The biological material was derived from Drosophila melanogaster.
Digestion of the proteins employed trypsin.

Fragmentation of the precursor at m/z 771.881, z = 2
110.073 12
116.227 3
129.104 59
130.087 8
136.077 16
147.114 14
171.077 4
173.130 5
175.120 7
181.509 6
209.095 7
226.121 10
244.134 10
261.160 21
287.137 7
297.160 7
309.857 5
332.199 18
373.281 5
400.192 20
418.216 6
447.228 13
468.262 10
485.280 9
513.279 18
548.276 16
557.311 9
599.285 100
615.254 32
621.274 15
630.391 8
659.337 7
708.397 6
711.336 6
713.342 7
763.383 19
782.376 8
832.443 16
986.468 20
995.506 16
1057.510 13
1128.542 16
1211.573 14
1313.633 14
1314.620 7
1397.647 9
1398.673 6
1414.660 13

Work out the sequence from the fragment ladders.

The 2+ precursor at m/z 771.881 corresponds to a neutral mass of 1541.747 Da.

Series: y; read from: C-terminus; start: water plus a proton (19.018):
y1 147.114: +128.096 = K
y2 261.160: +114.046 = N
y3 332.199: +71.039 = A
y4 447.228: +115.029 = D
y5 548.276: +101.048 = T
y6 711.336: +163.060 = Y
y7 782.376: +71.040 = A
y9 986.468: +204.092 = a gap that could be F + G
y10 1057.510: +71.042 = A
y11 1128.542: +71.032 = A
y13 1313.633: +185.091 = a gap that could be A + N, or G + Q
Gap between the last y ion and the whole peptide (MH+): 229.12 = a gap that could be Q + T

b-ion ladder, read starting at the N-terminus, from a single proton (1.007):
b(n) 557.311: +556.304 = a stretch of undetermined residues
b(n) 832.443: +275.132 = a gap that could be F + Q, or K + M(+15.99)
b(n) 995.506: +163.063 = Y
b(n) 1211.573: +216.067 = a gap that could be D + T, or E + S
Step from the last b ion to MH+ less water: 313.17 = a stretch of undetermined residues

What the steps support is (229.12 Da)(185.091 Da)AA(204.092 Da)AYTDANK; they leave the rest open.

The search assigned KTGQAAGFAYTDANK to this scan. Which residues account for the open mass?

KT weighs 229.143, for the gap of 229.12.
GQ weighs 185.080, for the gap of 185.091.
GF weighs 204.090, for the gap of 204.092.
Peptide mass: 1541.747 Da (calculated).

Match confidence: almost certain, 99%
Assigned peaks: 129.104 = y1-H2O | 261.160 = y2 | 986.468 = y9 | 763.383 = parent-NH3 2+ | 332.199 = y3 | 548.276 = y5 | 136.077 = imm Y | 995.506 = b10 | 1128.542 = y11 | 832.443 = b9 | 147.114 = y1 | 1313.633 = y13 | 1211.573 = b12 | 447.228 = y4 | 1414.660 = y14 | 1057.510 = y10 | 244.134 = y2-NH3 | 468.262 = b5-H2O | 557.311 = b6 | 1397.647 = y14-NH3 | 782.376 = y7 | 130.087 = y1-NH3 | 287.137 = int(TGQ) | 711.336 = y6